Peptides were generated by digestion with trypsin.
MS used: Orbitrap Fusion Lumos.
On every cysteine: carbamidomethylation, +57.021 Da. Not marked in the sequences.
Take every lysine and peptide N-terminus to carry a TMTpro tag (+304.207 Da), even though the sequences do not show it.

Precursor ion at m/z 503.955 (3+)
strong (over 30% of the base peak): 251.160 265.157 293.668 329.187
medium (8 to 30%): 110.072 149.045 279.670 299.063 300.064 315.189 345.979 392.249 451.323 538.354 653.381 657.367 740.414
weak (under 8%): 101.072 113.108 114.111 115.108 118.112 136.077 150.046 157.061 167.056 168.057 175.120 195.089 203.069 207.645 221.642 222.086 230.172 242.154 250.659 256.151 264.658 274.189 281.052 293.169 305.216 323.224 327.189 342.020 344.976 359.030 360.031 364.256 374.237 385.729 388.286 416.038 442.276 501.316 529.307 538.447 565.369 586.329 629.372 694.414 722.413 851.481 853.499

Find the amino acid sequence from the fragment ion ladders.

Precursor m/z 503.955, charge 3+, neutral mass 1508.843 Da.

The y-ion series, read from the C-terminus, with a start of 19.018 (water plus a proton):
y1 451.323: +432.305 = K(+304.21)
y2 538.354: +87.031 = S
y3 653.381: +115.027 = D
y4 740.414: +87.033 = S
y5 853.499: +113.085 = L/I
Step from the last y ion to MH+: 656.35 = residues left unassigned

b series, reading in from the N-terminus, initial value a proton (1.007):
b1 392.249: +391.242 = S with the terminal +304.21
b2 529.307: +137.058 = H
b3 586.329: +57.022 = G
b4 657.367: +71.038 = A

Peptide: SHGALSDSK | calculated mass: 1508.844 Da. The masses do not tell L from I, so that choice is not read from the ladders.

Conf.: firm, 99%
Identified fragments:
| m/z | ion |
|---|---|
| 110.07 | Imm-H |
| 195.09 | HG internal |
| 203.07 | SD internal |
| 256.15 | b2-H2O++ |
| 265.16 | b2++ |
| 293.67 | b3++ |
| 305.22 | cleaved tag |
| 329.19 | b4++ |
| 364.26 | a1 |
| 385.73 | b5++ |
| 392.25 | b1 |
| 451.32 | y1 |
| 501.32 | a2 |
| 529.31 | b2 |
| 538.35 | y2 |
| 586.33 | b3 |
| 629.37 | a4 |
| 653.38 | y3 |
| 657.37 | b4 |
| 740.41 | y4 |
| 853.50 | y5 |